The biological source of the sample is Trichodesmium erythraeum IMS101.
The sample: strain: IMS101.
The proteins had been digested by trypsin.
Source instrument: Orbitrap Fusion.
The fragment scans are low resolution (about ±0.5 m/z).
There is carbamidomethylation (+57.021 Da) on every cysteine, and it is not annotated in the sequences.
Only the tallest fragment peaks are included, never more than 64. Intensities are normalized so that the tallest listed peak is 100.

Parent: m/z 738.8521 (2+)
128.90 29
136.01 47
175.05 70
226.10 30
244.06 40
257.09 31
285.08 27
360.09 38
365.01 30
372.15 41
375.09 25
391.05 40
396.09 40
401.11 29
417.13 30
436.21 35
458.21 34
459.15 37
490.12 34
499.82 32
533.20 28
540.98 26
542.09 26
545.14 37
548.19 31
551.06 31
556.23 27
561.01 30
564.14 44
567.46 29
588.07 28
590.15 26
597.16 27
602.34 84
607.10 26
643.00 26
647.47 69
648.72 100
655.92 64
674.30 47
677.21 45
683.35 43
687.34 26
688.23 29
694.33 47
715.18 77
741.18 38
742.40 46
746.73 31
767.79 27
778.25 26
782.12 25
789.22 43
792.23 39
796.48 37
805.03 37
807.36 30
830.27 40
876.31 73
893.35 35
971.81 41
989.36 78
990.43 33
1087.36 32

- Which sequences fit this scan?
  MDAGILSDEQLER [0.99]

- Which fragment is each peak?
  175.05 = y1, 417.13 = y3, 545.14 = y4, 674.30 = y5, 789.22 = y6, 876.31 = y7, 989.36 = y8, 375.09 = b4, 688.23 = b7, 990.43 = y8 iso1